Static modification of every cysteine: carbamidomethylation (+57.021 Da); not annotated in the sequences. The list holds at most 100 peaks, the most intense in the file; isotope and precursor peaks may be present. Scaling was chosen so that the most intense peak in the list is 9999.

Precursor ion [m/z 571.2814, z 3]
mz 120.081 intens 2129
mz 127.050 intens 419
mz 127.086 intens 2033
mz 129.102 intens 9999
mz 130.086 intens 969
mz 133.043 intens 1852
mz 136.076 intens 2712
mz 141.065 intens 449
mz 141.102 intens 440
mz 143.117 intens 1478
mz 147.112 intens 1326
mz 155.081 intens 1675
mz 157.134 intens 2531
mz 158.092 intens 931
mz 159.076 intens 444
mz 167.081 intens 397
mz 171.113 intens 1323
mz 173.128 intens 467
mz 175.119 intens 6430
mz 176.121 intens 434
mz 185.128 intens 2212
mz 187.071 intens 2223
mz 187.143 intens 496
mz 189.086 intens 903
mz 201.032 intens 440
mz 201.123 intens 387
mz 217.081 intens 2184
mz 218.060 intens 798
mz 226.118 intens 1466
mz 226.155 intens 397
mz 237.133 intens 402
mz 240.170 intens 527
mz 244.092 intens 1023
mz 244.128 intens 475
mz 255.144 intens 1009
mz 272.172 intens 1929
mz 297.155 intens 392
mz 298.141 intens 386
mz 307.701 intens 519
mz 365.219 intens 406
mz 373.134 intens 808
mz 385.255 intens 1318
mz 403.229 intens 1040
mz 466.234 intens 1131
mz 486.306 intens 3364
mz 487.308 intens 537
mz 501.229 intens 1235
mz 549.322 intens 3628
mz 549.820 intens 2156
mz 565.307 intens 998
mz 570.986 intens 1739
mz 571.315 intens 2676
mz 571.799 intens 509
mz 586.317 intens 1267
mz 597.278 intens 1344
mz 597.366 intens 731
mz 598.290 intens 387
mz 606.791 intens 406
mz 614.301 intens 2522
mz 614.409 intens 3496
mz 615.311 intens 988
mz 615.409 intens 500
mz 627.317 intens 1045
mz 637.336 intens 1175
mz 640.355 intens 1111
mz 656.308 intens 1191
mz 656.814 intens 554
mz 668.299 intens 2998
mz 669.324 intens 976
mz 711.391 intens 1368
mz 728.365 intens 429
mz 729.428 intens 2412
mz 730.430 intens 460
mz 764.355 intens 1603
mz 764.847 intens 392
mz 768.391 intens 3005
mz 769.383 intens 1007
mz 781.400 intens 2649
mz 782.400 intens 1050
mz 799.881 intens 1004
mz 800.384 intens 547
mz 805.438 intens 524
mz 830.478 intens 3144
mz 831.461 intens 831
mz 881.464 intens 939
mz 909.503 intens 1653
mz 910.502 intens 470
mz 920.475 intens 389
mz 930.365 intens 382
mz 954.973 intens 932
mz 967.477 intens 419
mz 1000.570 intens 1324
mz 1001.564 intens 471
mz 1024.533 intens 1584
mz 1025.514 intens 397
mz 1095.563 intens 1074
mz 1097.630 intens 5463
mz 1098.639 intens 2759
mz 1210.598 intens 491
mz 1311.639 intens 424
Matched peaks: {"175.12": "y1 +R", "466.23": "y3 +YQ", "597.28": "y4 +M", "781.40": "y6 +LA", "909.50": "y7 +K", "1024.53": "y8 +D", "1095.56": "y9 +A", "1210.60": "y10 +D", "1311.64": "y11 +T", "764.36": "y13^2+ +SE", "799.88": "y14^2+ +A", "185.13": "b2 +IA", "158.09": "y1-17", "157.13": "a2", "136.08": "imm Y", "176.12": "y1 iso1", "782.40": "y6 iso1", "800.38": "y14^2+ iso1", "910.50": "y7 iso1"}
Best match: IASETDADKLAMYQR (99%)
Modifications: none
Calculated monoisotopic mass: 1710.8247 Da
Mass error: -1.4 ppm
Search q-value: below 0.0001
Protein match: Cysteine--tRNA ligase, cytoplasmic (DPMN_014890, A0A9D4NCL4)
Position in protein: 138-152
Precursor neutral mass: 1710.822 Da
Probably co-isolated: KGEGEIPGLTDKTIPR/3 at m/z 570.98, with y2 272.17, y3 385.26, y4 486.31, b5 501.23, y6 729.43, b8 768.39, y7 830.48, y10 1097.63

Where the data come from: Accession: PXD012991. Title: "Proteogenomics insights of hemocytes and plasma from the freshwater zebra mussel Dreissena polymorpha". The sample analysed here came from Dreissena polymorpha. Protease used: trypsin. Recorded on Q Exactive.